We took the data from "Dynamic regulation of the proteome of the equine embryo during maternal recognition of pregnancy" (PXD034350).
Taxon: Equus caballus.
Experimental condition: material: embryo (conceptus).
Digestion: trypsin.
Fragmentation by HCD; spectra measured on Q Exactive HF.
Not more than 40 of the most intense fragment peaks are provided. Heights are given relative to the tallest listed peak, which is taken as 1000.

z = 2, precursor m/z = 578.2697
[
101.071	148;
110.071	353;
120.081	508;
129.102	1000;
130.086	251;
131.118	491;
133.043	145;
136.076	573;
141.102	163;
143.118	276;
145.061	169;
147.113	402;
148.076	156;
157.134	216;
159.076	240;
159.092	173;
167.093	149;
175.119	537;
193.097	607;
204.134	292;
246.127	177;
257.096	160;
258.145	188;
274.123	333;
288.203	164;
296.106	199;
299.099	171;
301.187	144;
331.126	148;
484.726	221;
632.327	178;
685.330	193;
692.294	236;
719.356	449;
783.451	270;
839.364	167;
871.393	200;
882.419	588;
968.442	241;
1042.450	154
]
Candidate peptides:
#1 LC[Carbamidomethyl]YSAD[Carbamidomethyl]LEK (prob. 65%)
#2 something else (prob. 35%)
Peak assignments: {"y1-H2O+": 129.102, "y1-NH3+": 130.086, "imm(C(cam))": 133.043, "imm(Y)": 136.076, "y1+": 147.113, "a2+": 246.127, "y2-H2O+": 258.145, "b2+": 274.123, "int SAD[Carbamidomethyl]": 331.126, "y5+": 632.327, "y6+": 719.356, "y7+": 882.419, "y8+": 1042.450}